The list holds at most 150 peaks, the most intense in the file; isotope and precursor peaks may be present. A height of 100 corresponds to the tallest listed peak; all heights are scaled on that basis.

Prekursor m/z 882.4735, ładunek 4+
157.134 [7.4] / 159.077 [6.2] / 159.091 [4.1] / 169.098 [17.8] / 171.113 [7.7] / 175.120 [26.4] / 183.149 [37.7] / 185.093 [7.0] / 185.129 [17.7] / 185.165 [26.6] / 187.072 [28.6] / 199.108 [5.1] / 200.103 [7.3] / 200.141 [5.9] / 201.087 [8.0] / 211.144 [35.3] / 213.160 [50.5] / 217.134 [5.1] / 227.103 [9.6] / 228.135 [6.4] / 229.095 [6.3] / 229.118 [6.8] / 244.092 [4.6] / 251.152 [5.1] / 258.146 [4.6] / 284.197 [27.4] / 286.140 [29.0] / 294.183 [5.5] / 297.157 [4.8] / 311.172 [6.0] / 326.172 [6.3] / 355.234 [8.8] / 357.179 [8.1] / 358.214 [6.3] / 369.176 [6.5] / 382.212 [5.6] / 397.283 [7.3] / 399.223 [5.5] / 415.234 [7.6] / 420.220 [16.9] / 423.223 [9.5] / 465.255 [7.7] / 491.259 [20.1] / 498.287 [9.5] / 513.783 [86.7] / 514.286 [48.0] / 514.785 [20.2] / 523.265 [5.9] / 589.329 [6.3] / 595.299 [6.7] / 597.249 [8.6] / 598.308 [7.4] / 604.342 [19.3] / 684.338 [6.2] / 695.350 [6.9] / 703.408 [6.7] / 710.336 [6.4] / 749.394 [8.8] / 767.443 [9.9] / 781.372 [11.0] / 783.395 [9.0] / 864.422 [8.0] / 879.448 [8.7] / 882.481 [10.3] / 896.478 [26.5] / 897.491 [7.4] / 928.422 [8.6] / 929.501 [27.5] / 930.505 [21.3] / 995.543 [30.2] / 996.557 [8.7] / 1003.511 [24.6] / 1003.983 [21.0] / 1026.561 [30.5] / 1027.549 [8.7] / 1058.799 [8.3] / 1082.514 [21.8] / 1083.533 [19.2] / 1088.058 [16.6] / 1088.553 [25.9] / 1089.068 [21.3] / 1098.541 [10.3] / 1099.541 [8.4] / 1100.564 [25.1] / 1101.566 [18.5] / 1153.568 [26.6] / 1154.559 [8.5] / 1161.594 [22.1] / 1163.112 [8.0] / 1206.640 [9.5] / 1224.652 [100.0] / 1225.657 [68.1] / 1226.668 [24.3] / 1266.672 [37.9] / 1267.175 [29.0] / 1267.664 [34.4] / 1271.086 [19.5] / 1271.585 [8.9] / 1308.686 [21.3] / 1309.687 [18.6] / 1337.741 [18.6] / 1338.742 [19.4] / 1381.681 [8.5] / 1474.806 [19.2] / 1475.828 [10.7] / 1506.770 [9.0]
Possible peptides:
- IVAIANNAEVPLFGLADC(+57.02)AIHLPTPPEVIAGSTR 0.99
Modifications: carbamidomethylation on C18; Elemental formula: C158H256N42O47S; Calculated monoisotopic mass: 3525.8654 Da; Mass error: -0.1 ppm; Share of listed intensity explained: 65%; Bonds covered: 18 of 33; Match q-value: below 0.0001; Species: Ruegeria pomeroyi; Stretches of unproven order: I1-V2, A5-A8, P11-L12, G14-I20, P23-T24, P26-E27, G31-T33
Interpreted peaks:
  157.134 internal AI-28
  159.077 internal AD-28
  171.113 internal VA
  175.120 y1
  183.149 internal PL-28
  185.129 internal AI
  185.165 a2
  187.072 internal AD
  199.108 internal PT
  201.087 internal AE
  211.144 internal PL
  213.160 b2
  227.103 internal PE
  229.095 internal NN
  229.118 internal EV
  251.152 internal IH
  284.197 b3
  326.172 internal EVP
  355.234 internal VAIA
  357.179 internal GLAD
  358.214 internal PLF
  397.283 b4
  415.234 internal PLFG
  420.220 y4
  423.223 internal PPEV
  465.255 y9(2+)
  491.259 y5
  513.783 y10(2+)
  514.286 y10(2+) isotope
  514.785 y10(2+) 2nd isotope
  604.342 y6
  703.408 y7
  767.443 b8
  879.448 b9-17
  896.478 b9
  929.501 y9
  930.505 y9 isotope
  995.543 b10
  1026.561 y10
  1088.058 y21(2+)
  1088.553 y21(2+) isotope
  1161.594 y22(2+)
  1206.640 y12-18
  1224.652 y12
  1225.657 y12 isotope
  1226.668 y12 2nd isotope
  1266.672 y24(2+)
  1267.175 y24(2+) isotope
  1337.741 y13
  1338.742 y13 isotope
  1474.806 y14

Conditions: The study covers Alteromonas macleodii and Ruegeria pomeroyi DSS-3. Experimental condition: strain: DSS-3; material: cells; medium: acetate. The digestion used trypsin. Tandem mass spectra were obtained on Orbitrap Fusion.